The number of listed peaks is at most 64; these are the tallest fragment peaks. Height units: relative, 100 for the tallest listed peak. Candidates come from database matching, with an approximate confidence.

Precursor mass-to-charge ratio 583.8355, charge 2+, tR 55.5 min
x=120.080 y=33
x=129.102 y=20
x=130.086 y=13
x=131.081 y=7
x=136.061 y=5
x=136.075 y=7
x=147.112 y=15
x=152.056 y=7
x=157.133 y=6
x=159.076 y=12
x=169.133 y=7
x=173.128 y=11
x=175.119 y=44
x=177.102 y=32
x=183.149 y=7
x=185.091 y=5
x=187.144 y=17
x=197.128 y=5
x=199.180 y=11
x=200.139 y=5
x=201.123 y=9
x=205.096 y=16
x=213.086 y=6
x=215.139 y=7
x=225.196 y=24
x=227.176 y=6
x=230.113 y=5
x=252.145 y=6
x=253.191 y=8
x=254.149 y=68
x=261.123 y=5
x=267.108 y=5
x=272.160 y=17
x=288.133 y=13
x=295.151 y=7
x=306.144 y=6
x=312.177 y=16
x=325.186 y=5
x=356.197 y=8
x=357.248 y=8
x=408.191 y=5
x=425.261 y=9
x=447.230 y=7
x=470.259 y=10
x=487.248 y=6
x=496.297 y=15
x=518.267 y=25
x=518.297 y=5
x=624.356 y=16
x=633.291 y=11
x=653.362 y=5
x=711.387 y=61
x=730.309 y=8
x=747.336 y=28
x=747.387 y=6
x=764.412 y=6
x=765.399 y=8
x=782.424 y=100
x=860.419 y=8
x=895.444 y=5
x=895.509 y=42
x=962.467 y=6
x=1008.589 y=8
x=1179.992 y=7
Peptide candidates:
- ASLLASQALHR | 0.99
PTMs: none | Formula: C50H87N17O15 | Mass error: -0.3 ppm | Protein: RNA polymerase II-associated protein 1 (RPAP1, Q9BWH6) | Position in protein: 1068-1078
Annotation:
x=120.080 y=33 = ?
x=129.102 y=20 = ?
x=130.086 y=13 = ?
x=131.081 y=7 = a2
x=136.061 y=5 = ?
x=136.075 y=7 = ?
x=147.112 y=15 = ?
x=152.056 y=7 = ?
x=157.133 y=6 = ?
x=159.076 y=12 = b2
x=169.133 y=7 = ?
x=173.128 y=11 = internal SL-CO
x=175.119 y=44 = y1
x=177.102 y=32 = ?
x=183.149 y=7 = ?
x=185.091 y=5 = ?
x=187.144 y=17 = ?
x=197.128 y=5 = ?
x=199.180 y=11 = internal LL-CO
x=200.139 y=5 = ?
x=201.123 y=9 = internal SL
x=205.096 y=16 = ?
x=213.086 y=6 = ?
x=215.139 y=7 = ?
x=225.196 y=24 = ?
x=227.176 y=6 = internal LL
x=230.113 y=5 = ?
x=252.145 y=6 = ?
x=253.191 y=8 = ?
x=254.149 y=68 = b3-H2O
x=261.123 y=5 = ?
x=267.108 y=5 = ?
x=272.160 y=17 = b3
x=288.133 y=13 = ?
x=295.151 y=7 = y2-NH3
x=306.144 y=6 = ?
x=312.177 y=16 = y2
x=325.186 y=5 = ?
x=356.197 y=8 = y6(2+)
x=357.248 y=8 = ?
x=408.191 y=5 = ?
x=425.261 y=9 = y3
x=447.230 y=7 = ?
x=470.259 y=10 = ?
x=487.248 y=6 = ?
x=496.297 y=15 = y4
x=518.267 y=25 = ?
x=518.297 y=5 = ?
x=624.356 y=16 = y5
x=633.291 y=11 = ?
x=653.362 y=5 = b7-H2O
x=711.387 y=61 = y6
x=730.309 y=8 = ?
x=747.336 y=28 = ?
x=747.387 y=6 = ?
x=764.412 y=6 = y7-H2O
x=765.399 y=8 = y7-NH3
x=782.424 y=100 = y7
x=860.419 y=8 = ?
x=895.444 y=5 = ?
x=895.509 y=42 = y8
x=962.467 y=6 = ?
x=1008.589 y=8 = y9
x=1179.992 y=7 = ?
Probably mixed in: GFTLNDAANSR, 2+, precursor 583.28. Ions: b2 205.096, b3 306.144, y4 447.230, y5 518.267, y6 633.291, y7 747.336, y8 860.419

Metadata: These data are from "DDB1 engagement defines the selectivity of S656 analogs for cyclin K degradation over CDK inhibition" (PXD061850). The sample originates from Homo sapiens. Recorded for this sample: strain: OCI-AML5; material: cells. Peptides were generated by digestion with trypsin. Instrument: Q Exactive HF; fragmentation: HCD.